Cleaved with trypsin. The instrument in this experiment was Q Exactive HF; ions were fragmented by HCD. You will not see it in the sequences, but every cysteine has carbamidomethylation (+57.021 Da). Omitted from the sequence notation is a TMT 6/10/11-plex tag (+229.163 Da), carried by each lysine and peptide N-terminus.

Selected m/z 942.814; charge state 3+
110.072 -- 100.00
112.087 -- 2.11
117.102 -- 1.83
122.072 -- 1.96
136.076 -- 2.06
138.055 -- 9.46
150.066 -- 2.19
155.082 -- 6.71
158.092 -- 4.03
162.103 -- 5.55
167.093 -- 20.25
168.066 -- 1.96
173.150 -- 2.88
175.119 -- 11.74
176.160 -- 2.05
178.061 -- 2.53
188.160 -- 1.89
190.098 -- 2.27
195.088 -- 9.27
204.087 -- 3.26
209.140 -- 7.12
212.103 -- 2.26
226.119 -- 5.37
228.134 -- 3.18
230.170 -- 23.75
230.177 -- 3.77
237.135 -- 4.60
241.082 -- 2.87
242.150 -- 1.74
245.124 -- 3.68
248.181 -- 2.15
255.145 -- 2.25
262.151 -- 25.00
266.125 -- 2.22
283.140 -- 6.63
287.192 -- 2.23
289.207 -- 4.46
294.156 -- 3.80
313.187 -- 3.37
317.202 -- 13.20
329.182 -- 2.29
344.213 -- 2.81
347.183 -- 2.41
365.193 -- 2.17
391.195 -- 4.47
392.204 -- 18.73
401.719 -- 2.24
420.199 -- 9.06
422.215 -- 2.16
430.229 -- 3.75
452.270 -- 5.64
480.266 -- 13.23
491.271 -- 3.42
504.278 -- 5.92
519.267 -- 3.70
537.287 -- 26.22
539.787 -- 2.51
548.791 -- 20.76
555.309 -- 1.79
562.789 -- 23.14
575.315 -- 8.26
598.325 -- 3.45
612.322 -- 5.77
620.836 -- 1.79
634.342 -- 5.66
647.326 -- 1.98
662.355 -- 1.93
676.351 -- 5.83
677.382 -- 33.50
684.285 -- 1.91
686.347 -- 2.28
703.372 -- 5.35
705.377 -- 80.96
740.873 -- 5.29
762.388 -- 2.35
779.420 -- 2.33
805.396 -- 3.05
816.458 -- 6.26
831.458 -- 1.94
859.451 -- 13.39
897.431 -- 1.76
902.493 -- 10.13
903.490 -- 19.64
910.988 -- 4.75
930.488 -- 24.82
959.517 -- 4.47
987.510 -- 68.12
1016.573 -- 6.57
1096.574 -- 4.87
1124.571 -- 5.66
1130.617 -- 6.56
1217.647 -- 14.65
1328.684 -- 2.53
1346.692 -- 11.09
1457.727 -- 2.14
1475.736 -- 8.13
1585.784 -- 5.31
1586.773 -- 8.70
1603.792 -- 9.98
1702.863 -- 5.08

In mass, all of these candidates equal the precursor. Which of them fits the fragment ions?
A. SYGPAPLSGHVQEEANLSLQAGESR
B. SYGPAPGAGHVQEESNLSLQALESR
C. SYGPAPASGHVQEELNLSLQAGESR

SYGPAPGAGHVQEESNLSLQALESR, listed as B.

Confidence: 99%
Fragment ions: 110.072: imm H, 112.087: imm R-NH3, 136.076: imm Y, 155.082: int. GP, 158.092: y1-NH3, 167.093: int. GH-CO, 175.119: y1, 195.088: int. GH, 209.140: int. HV-CO, 226.119: int. GPA, 228.134: int. VQ, 230.170: intact tag, 237.135: int. HV, 242.150: int. LQ, 245.124: y2-NH3, 262.151: y2, 266.125: int. AGH, 283.140: int. PGAG, 289.207: a1, 294.156: int. GHV, 313.187: int. LQA, 317.202: b1, 329.182: int. SLQ, 365.193: int. HVQ, 391.195: y3, 420.199: int. PGAGH, 422.215: int. GHVQ, 452.270: a2, 480.266: b2, 504.278: y4, 519.267: int. PGAGHV, 537.287: b3, 562.789: b10++, 575.315: y5, 612.322: b11++, 634.342: b4, 676.351: b12++, 677.382: a5, 686.347: y6-NH3, 703.372: y6, 705.377: b5, 740.873: b13++, 805.396: b14++, 816.458: y7, 831.458: a7, 859.451: b7, 902.493: a8, 903.490: y8, 930.488: b8, 959.517: a9, 987.510: b9, 1016.573: y9, 1096.574: a10, 1124.571: b10, 1130.617: y10, 1217.647: y11, 1328.684: y12-H2O, 1346.692: y12, 1457.727: y13-H2O, 1475.736: y13, 1585.784: y14-H2O, 1586.773: y14-NH3, 1603.792: y14, 1702.863: y15